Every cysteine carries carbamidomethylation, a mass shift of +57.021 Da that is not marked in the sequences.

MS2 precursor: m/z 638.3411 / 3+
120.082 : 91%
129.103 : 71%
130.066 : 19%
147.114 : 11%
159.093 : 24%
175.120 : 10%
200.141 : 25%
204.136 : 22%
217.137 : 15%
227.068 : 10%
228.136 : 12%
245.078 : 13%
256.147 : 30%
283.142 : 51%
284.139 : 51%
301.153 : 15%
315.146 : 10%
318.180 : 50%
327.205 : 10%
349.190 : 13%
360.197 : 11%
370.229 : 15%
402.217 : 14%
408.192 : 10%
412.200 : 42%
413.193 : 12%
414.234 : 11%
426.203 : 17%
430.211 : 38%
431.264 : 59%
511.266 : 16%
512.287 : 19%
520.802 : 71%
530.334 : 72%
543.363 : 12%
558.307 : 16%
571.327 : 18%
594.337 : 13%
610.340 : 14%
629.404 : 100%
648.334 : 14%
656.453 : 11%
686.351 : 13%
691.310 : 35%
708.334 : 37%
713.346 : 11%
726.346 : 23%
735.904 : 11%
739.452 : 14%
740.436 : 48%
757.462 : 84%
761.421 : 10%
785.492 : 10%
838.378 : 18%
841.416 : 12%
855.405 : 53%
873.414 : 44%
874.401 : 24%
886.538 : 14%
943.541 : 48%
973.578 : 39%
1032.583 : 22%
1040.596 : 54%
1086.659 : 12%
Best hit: EDAKPGQFPWQVVLNGK (almost certain)
Molecular formula: C88H133N23O25; Precursor mass error: +9.0 ppm; Bond coverage: 11 of 16; From protein: Coagulation factor IX (F9, P00740); Protein positions: 231-247; Protein's organism: Homo sapiens; Order not shown by the fragments: E1-D2, A3-Q7
Ion assignments:
imm(F) 120.082
y1-H2O 129.103
y1 147.114
imm(W) 159.093
int. AK 200.141
y2 204.136
b2-H2O 227.068
int. QV 228.136
b2 245.078
int. PW-CO 256.147
int. PGQ 283.142
int. PW 284.139
y3-NH3 301.153
int. WQ 315.146
y3 318.180
int. QVV 327.205
int. PWQ 412.200
y4-NH3 414.234
b4-H2O 426.203
int. PGQF 430.211
y4 431.264
int. PWQV 511.266
y9-NH3²⁺ 512.287
y9²⁺ 520.802
y5 530.334
y10²⁺ 594.337
int. PWQVV 610.340
y6 629.404
b7-H2O 708.334
int. PGQFPW 713.346
b7 726.346
y7-NH3 740.436
y7 757.462
b8-H2O 855.405
b8 873.414
y8 943.541
y9 1040.596

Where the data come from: The sample analysed here came from Homo sapiens. Dissociation method: HCD.